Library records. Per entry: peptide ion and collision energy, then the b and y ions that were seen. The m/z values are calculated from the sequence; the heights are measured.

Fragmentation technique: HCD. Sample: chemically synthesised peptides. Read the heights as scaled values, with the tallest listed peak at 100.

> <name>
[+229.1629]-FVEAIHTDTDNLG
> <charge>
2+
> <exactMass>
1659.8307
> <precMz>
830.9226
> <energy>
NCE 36
#Peak m/z,rel. int. %,Annotation
189.123,1.0,y2
377.239,17.0,b1
463.768,35.0,b6++
476.307,13.0,b2
514.292,22.0,b7++
571.806,39.0,b8++
605.350,40.0,b3
622.330,8.0,b9++
676.387,100.0,b4
679.843,36.0,b10++
736.865,20.0,b11++
789.471,95.0,b5
793.407,3.0,b12++
872.374,2.0,y8
926.530,10.0,b6
1142.604,2.0,b8
//

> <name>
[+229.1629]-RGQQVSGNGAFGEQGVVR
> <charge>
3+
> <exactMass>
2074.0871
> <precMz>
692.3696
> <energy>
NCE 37
#Peak m/z,rel. int. %,Annotation
175.119,43.0,y1
193.639,4.0,b1++
274.187,12.0,y2
286.179,13.0,b3++
350.209,37.0,b4++
373.256,4.0,y3
399.743,26.0,b5++
430.277,26.0,y4
443.259,26.0,b6++
446.238,5.0,y8++
471.770,19.0,b7++
528.791,59.0,b8++
557.302,89.0,b9++
558.336,47.0,y5
571.351,7.0,b3
592.820,62.0,b10++
666.354,23.0,b11++
687.378,50.0,y6
694.865,15.0,b12++
699.410,16.0,b4
744.400,100.0,y7
759.387,27.0,b13++
798.478,7.0,b5
823.416,14.0,b14++
851.927,28.0,b15++
885.510,5.0,b6
891.468,71.0,y8
901.461,10.0,b16++
942.532,6.0,b7
950.995,9.0,b17++
962.505,16.0,y9
1019.527,28.0,y10
1056.575,3.0,b8
1113.596,5.0,b9
1133.570,3.0,y11
1184.633,8.0,b10
1190.591,14.0,y12
1277.623,21.0,y13
//

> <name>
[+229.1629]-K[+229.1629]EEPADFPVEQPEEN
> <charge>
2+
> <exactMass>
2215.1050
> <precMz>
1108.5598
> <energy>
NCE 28
#Peak m/z,rel. int. %,Annotation
133.061,1.0,y1
262.103,7.0,y2
391.146,2.0,y3
488.199,100.0,y4
587.428,4.0,b1
616.257,14.0,y5
638.353,15.0,b7++
686.879,8.0,b8++
716.471,6.0,b2
736.414,19.0,b9++
745.300,4.0,y6
800.935,37.0,b10++
845.513,18.0,b3
864.964,99.0,b11++
913.490,2.0,b12++
941.421,16.0,y8
978.012,16.0,b13++
1013.603,6.0,b5
1042.533,26.0,b14++
1088.490,17.0,y9
1128.630,51.0,b6
1275.698,28.0,b7
1371.606,3.0,y12
1471.820,10.0,b9
1600.862,9.0,b10
1728.921,13.0,b11
//

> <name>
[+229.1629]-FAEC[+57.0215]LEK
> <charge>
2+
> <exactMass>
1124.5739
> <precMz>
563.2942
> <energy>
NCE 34
#Peak m/z,rel. int. %,Annotation
147.113,52.0,y1
276.155,22.0,y2
377.239,6.0,b1
448.276,17.0,b2
577.318,50.0,b3
737.349,100.0,b4
850.433,41.0,b5
979.476,50.0,b6
//

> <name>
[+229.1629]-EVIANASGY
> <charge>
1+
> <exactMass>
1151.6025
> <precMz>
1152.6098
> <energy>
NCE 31
#Peak m/z,rel. int. %,Annotation
326.135,2.0,y3
359.213,50.0,b1
458.281,100.0,b2
571.365,95.0,b3
642.402,67.0,b4
756.445,68.0,b5
827.482,43.0,b6
914.514,21.0,b7
971.536,9.0,b8
//

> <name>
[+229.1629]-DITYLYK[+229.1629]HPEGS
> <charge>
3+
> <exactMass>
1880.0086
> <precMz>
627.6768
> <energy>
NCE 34
#Peak m/z,rel. int. %,Annotation
106.050,3.0,y1
292.114,4.0,y3
345.197,23.0,b1
389.167,54.0,y4
442.245,2.0,y6++
458.281,12.0,b2
523.777,3.0,y7++
526.226,6.0,y5
559.329,23.0,b3
580.319,2.0,y8++
678.402,100.0,b7++
722.392,26.0,b4
746.932,57.0,b8++
835.476,19.0,b5
883.484,3.0,y6
998.540,7.0,b6
1046.547,4.0,y7
//